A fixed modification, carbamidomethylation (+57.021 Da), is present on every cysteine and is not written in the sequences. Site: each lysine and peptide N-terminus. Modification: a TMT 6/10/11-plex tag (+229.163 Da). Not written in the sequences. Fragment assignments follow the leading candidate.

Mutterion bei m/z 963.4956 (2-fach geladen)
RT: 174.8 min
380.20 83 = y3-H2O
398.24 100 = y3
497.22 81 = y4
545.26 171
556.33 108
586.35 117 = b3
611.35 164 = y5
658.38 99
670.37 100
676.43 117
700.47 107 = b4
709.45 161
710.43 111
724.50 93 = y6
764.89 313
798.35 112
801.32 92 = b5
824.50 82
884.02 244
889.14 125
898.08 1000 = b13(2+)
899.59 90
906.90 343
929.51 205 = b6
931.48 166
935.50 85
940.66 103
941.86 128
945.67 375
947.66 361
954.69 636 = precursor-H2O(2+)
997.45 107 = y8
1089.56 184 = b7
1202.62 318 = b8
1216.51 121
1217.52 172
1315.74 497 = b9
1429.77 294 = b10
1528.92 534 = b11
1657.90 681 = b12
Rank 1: DIQNTQCLLNVEHL
Confidence: 99%
Modifications: only the fixed ones
Elemental formula: C79[13C]4H137N22[15N]O27S
Monoisotopic mass: 1924.9880 Da
Explained intensity: 59%
Backbone bonds with an ion: 11 of 13
Protein: Staphylococcal nuclease domain-containing protein 1 (Snd1, Q66X93)
Residues: 819-832
Neutral mass: 1924.977 Da
Termini: one end was not made by the enzyme

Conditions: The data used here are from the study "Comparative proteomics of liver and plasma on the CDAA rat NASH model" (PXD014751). Species sampled: Rattus norvegicus. Conditions of this sample: strain: Han Wistar (RjHan:WI); time: 12 weeks on diet; diet: CDAA and CSAA animals mixed in one TMT plex. enzyme=trypsin. Precursors were fragmented using CID; instrument: Orbitrap Fusion Lumos. Fragment masses are of low resolution, good to about 0.5 m/z.